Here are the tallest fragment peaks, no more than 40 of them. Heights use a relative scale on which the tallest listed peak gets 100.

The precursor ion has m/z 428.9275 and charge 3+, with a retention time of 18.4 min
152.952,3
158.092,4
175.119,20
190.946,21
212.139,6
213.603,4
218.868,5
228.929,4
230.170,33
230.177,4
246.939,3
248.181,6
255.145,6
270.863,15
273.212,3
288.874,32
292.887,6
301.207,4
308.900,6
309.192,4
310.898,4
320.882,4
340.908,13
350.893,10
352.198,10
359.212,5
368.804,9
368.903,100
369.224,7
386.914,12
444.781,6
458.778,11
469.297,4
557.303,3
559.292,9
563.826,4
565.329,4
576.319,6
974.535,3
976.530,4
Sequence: [+229.1629]-EAEK[+229.1629]PPR
Chance of being right: 0.95
Next best: -
Mods: a TMT 6/10/11-plex tag on the N-terminus and a TMT 6/10/11-plex tag on K4; Chemical formula: C51[13C]8H99N13[15N]2O16; Precursor mass error: +0.3 ppm; Share of listed intensity explained: 25%; Backbone bonds with an ion: 4 of 6; Observed mass: 1283.761 Da; Stretches of unproven order: A2-E3
Interpreted peaks: 158.092 = y1-NH3, 175.119 = y1, 230.170 = cleaved tag, 255.145 = y2-NH3, 352.198 = y3-NH3, 359.212 = b1, 369.224 = y3, 458.778 = b4(2+), 559.292 = b3

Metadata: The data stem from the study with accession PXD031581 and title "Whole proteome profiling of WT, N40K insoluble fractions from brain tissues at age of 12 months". Species sampled: Mus musculus. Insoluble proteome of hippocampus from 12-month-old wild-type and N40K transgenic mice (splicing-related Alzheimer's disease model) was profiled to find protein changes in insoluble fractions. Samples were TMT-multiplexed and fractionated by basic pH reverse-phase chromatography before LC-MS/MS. Recorded for this sample: run type: fraction series; material: hippocampus; time: 12 months of age; extract: RIPA-insoluble fraction (8 M urea, 2% SDS); tmt mix: wild type and N40K transgenic; fraction: 28. Proteins were digested with trypsin. MS instrument: Q Exactive HF | fragmentation: HCD.